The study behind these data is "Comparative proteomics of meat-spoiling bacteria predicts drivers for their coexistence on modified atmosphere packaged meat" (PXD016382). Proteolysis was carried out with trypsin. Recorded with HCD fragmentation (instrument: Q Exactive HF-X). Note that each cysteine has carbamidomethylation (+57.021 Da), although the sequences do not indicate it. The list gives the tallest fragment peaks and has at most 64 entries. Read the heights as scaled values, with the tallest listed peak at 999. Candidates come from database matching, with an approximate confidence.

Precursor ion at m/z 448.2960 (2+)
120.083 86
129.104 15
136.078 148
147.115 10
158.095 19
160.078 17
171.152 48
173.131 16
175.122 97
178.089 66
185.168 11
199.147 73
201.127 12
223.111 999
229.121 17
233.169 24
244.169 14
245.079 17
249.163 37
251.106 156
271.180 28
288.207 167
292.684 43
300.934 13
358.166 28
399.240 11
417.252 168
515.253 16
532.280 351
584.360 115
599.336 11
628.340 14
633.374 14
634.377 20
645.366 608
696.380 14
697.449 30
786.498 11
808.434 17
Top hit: VVIPQAIR
Reliability: 95%
Mods: none | Molecular formula: C41H74N12O10 | Error: +13.8 ppm | Intensity explained: 17% | Cleavages seen: 4 of 7 | Taxon: Brochothrix thermosphacta | Residues whose order the peaks leave open: P4-A6
Ions assigned: y(1)-NH3 (158.095), a(2) (171.152), y(1) (175.122), b(2) (199.147), y(2)-NH3 (271.180), y(2) (288.207), y(5)^2+ (292.684), y(5) (584.360), y(6) (697.449)